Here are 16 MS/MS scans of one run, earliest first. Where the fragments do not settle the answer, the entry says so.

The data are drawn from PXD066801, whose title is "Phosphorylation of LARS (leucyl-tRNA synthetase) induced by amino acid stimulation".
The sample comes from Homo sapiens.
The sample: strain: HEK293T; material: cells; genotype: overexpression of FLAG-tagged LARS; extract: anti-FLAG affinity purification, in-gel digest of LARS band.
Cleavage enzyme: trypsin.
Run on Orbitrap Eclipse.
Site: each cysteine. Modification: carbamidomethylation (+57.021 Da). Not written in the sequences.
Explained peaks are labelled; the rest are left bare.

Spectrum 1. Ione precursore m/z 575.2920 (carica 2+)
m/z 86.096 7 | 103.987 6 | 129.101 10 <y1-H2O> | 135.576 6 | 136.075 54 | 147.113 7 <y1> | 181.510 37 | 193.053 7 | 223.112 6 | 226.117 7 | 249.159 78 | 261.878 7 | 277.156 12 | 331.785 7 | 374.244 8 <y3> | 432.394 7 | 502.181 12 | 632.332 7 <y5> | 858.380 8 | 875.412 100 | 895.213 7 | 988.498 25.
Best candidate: KMQEEEARK with an M+1 precursor
Match probability: 55%
Could also be: something else (prob. 45%)

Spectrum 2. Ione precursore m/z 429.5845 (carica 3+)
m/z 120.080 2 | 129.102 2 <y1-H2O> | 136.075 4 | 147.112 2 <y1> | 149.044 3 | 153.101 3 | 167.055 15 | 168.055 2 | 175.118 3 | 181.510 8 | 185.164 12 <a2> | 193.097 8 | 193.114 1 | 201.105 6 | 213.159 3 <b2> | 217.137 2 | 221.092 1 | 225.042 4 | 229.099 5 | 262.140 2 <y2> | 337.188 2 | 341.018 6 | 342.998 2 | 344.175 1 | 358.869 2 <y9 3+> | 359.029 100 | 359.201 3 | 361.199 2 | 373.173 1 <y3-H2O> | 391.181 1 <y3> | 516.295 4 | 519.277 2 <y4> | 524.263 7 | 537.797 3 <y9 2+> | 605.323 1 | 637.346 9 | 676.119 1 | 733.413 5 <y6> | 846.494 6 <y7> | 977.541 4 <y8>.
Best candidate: VLPMLTIKEDK
Match probability: 99%
Could also be: none
Theoretical neutral mass: 1285.7316 Da; Bond coverage: 8 of 10; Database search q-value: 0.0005; Species: Homo sapiens

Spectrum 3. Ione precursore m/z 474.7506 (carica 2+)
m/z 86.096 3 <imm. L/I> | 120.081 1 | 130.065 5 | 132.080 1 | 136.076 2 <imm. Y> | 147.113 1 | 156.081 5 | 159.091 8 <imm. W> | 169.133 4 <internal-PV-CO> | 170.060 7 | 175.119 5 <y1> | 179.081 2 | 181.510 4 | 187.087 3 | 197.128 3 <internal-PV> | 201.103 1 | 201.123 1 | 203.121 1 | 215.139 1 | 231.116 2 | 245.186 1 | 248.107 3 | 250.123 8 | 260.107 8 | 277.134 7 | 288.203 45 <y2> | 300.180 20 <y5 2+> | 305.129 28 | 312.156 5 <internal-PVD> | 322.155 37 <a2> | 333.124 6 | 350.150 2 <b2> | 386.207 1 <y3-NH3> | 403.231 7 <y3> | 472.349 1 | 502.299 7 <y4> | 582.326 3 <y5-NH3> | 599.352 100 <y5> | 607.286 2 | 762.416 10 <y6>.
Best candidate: WYPVDLR
Match probability: 99%
Could also be: none
Theoretical neutral mass: 947.4865 Da; Bond coverage: 6 of 6; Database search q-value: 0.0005; Species: Homo sapiens

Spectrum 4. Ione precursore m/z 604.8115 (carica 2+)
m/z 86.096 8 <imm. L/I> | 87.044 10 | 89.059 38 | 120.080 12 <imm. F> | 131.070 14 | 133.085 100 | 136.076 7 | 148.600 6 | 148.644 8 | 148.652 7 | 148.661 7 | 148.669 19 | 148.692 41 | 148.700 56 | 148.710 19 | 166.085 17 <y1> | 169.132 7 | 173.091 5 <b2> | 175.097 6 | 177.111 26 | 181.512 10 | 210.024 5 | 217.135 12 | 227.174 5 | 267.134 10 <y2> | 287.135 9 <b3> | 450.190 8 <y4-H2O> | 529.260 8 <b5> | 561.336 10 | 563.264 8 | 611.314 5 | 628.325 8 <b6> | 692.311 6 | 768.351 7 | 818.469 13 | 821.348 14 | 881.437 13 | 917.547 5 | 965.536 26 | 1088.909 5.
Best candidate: ATNIEVLSNTF
Match probability: 90%
Could also be: none
Theoretical neutral mass: 1207.6085 Da; Bond coverage: 6 of 10; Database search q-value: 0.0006; Species: Homo sapiens

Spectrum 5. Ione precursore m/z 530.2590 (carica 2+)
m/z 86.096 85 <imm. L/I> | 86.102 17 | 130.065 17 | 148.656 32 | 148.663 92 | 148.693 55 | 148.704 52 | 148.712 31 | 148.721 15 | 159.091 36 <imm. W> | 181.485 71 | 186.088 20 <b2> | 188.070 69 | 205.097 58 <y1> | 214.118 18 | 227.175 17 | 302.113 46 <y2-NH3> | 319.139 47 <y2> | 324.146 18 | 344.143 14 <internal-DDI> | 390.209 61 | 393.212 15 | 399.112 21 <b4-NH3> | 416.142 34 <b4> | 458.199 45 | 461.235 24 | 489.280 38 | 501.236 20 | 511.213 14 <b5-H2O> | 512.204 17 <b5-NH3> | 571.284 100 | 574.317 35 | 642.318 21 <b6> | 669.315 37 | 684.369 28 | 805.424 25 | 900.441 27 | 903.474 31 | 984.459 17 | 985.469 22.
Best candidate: ANDDIIVNW
Match probability: 99%
Could also be: none
Theoretical neutral mass: 1058.5033 Da; Bond coverage: 5 of 8; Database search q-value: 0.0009; Species: Homo sapiens

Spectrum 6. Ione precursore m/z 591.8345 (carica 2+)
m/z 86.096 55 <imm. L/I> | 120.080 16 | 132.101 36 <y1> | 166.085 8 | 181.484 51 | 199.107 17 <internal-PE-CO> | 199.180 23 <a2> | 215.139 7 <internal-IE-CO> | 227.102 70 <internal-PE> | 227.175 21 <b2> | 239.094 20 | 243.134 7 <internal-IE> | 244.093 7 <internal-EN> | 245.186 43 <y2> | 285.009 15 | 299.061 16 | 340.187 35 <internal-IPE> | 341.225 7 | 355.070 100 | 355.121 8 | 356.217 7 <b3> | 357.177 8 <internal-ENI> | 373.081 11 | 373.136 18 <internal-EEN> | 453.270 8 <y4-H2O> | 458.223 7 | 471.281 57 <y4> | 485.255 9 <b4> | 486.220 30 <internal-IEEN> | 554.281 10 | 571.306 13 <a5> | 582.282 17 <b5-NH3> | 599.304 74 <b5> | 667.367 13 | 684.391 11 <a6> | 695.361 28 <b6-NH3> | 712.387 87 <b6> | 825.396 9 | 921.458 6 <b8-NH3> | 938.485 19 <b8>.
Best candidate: IIEENIPELL
Match probability: 99%
Could also be: none
Theoretical neutral mass: 1181.6544 Da; Bond coverage: 7 of 9; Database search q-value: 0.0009; Species: Homo sapiens

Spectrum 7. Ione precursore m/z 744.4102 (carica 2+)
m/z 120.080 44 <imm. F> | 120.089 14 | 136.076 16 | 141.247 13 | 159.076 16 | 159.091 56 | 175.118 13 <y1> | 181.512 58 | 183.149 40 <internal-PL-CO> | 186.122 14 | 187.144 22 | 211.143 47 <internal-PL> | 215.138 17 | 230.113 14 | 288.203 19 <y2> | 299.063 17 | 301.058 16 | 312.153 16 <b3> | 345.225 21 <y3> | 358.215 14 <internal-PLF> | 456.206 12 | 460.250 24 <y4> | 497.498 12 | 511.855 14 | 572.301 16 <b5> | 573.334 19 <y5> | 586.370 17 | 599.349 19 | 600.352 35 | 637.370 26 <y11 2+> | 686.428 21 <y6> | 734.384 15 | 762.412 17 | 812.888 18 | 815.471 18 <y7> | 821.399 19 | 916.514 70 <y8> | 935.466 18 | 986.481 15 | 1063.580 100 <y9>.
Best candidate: VDPLFTELLN(+0.98)GIR
Match probability: 99%
Could also be: none
Theoretical neutral mass: 1486.8031 Da; Bond coverage: 11 of 12; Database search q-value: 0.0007; Species: Homo sapiens

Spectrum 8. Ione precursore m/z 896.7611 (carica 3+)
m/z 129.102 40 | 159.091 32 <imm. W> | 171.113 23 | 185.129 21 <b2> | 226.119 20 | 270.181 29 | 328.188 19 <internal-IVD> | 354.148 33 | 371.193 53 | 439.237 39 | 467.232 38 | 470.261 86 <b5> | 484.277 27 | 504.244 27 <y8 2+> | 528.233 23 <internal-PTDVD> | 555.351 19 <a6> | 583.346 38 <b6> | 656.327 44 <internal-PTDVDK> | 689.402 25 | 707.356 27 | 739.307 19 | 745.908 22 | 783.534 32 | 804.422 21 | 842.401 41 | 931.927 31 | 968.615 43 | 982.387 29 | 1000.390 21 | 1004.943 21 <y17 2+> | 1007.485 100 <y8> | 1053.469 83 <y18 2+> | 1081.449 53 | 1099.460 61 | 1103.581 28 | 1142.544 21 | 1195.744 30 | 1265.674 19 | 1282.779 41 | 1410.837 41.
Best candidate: AIVDALPPPCESACTVPTDVDKWF
Match probability: 60%
Could also be: something else (prob. 40%)

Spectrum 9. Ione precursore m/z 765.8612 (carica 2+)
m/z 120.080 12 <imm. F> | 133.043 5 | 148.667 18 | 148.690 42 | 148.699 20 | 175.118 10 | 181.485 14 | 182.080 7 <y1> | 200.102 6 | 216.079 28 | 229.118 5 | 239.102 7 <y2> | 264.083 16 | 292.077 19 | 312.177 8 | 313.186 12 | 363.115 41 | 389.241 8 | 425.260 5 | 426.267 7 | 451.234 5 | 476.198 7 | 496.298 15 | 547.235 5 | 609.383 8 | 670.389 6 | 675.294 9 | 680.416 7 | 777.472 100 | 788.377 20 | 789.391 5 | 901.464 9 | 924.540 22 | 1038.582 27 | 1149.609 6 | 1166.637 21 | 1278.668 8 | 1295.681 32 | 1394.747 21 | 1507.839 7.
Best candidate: TLDGIFSEQVAMGY
Match probability: 55%
Could also be: something else (prob. 45%)

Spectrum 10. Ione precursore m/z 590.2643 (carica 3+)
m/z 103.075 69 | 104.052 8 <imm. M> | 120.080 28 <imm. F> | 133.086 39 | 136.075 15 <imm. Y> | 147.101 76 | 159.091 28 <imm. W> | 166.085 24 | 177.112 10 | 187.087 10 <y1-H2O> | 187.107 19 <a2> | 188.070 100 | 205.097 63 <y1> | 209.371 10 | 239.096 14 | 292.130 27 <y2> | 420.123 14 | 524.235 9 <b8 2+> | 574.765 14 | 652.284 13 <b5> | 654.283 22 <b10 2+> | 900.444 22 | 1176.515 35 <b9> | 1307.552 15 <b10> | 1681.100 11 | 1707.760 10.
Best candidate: DVYHHTFFEMLGSW
Match probability: 90%
Could also be: none
Theoretical neutral mass: 1767.7715 Da; Bond coverage: 6 of 13; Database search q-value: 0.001; Species: Homo sapiens

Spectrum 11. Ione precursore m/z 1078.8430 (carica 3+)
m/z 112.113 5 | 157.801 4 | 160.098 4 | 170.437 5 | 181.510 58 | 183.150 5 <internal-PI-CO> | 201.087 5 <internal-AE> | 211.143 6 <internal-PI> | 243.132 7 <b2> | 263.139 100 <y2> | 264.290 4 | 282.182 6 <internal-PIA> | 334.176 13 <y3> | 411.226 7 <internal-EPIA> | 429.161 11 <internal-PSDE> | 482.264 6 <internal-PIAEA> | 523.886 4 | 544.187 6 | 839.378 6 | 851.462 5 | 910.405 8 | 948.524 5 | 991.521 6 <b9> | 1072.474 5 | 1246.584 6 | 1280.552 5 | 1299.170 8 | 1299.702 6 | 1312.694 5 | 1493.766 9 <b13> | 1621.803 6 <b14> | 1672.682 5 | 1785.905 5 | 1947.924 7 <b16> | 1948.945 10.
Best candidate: IEVEQALAHPYLEQYYDPSDEPIAEAPF
Match probability: 90%
Could also be: none
Theoretical neutral mass: 3233.5081 Da; Bond coverage: 7 of 27; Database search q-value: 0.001; Species: Homo sapiens

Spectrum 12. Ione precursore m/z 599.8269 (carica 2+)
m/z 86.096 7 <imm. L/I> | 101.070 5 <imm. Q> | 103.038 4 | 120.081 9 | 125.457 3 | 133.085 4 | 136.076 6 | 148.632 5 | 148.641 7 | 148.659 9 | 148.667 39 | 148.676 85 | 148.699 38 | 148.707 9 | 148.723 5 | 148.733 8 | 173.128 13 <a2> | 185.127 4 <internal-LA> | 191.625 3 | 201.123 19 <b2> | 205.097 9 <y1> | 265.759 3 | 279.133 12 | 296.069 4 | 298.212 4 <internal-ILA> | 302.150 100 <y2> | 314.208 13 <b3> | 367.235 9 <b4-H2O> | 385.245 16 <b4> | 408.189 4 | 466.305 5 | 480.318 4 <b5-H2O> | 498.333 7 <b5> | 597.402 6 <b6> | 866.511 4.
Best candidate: SILALVDGQPW
Match probability: 99%
Could also be: none
Theoretical neutral mass: 1197.6394 Da; Bond coverage: 7 of 10; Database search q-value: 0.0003; Species: Homo sapiens

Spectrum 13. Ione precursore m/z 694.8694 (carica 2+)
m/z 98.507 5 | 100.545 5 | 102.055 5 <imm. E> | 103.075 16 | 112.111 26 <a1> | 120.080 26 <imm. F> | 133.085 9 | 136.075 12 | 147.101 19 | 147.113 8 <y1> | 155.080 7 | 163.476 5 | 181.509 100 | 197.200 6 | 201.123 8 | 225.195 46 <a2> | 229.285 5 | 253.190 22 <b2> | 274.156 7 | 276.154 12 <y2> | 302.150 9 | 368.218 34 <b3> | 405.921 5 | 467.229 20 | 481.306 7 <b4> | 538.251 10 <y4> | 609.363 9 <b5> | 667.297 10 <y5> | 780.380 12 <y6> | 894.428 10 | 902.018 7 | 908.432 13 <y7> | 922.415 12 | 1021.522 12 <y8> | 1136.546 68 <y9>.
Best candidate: (+26.02)-ILDLQLEFDEK
Match probability: 80%
Could also be: something else (prob. 20%)

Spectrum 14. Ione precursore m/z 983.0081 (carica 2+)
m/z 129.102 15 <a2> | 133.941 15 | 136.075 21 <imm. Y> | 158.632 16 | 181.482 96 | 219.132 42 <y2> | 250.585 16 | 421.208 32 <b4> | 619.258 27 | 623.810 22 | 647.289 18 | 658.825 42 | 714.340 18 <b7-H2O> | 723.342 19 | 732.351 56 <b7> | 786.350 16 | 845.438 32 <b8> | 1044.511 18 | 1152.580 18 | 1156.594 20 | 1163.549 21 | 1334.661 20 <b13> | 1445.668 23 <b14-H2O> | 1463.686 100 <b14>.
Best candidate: VGYTPDVLTDTTAELAVSL
Match probability: 90%
Could also be: none
Theoretical neutral mass: 1963.9990 Da; Bond coverage: 6 of 18; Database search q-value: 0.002; Species: Homo sapiens

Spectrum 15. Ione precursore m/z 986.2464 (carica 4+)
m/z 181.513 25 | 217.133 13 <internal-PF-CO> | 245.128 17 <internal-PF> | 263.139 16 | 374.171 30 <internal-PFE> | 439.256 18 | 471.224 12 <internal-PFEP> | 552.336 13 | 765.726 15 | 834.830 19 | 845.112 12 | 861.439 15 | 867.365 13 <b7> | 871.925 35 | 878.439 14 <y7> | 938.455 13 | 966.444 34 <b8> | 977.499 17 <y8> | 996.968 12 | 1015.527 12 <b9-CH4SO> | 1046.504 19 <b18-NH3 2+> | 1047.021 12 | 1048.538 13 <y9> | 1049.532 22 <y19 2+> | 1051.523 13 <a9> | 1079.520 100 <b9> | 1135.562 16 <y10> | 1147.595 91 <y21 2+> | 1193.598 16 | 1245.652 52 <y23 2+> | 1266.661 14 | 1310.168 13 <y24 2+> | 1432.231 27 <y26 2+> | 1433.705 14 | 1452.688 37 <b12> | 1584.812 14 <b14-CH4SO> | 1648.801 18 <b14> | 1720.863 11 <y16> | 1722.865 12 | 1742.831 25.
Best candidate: YGIRDDM(+15.99)VLPFEPVPVIEIPGFGNLSAVTICDELK plus a sodium ion in place of a proton (+21.982 Da), site not determined
Match probability: 40%
Could also be: something else (prob. 60%)

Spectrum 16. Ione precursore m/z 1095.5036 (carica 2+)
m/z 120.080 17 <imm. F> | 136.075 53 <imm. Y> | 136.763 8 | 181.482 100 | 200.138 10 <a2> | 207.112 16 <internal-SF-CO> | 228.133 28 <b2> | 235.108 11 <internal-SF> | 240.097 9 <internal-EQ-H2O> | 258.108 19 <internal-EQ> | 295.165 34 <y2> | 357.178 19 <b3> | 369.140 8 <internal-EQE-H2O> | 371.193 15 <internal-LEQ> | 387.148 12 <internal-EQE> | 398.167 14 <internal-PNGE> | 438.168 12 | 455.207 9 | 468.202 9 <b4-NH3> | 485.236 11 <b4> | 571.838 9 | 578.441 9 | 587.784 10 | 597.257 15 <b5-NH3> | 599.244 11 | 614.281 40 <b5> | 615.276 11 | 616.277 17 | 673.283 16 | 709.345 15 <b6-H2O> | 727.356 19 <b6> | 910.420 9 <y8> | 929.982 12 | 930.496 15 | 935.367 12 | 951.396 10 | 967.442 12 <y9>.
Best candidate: NLEQEISFDFGPNGEFAYL
Match probability: 90%
Could also be: none
Theoretical neutral mass: 2188.9953 Da; Bond coverage: 8 of 18; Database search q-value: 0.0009; Species: Homo sapiens